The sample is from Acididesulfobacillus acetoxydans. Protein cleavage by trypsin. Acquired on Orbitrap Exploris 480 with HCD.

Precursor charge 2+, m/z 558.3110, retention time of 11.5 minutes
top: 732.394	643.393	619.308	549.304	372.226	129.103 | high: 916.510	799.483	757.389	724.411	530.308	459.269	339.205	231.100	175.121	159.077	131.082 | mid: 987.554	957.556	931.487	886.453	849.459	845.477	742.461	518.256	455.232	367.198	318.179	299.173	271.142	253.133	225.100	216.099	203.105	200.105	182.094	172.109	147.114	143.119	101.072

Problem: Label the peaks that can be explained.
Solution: y1 +K (147.114) | y3 +GN (318.179) | y5 +AE (518.256) | y6 +T (619.308) | y7 +L (732.394) | y8 +I (845.477) | y9 +A (916.510) | y10 +A (987.554) | b2 +QA (200.105) | b3 +A (271.142) | y1-H2O (129.103) | b2-H2O (182.094) | b3-H2O (253.133) | b4-NH3 (367.198) | a1 (101.072) | a2 (172.109) | parent-H2O^2 (549.304)

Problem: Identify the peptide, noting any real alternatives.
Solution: QAAILTAEGNK (confident)

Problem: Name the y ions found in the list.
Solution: y1, y3, y5, y6, y7, y8, y9 and y10.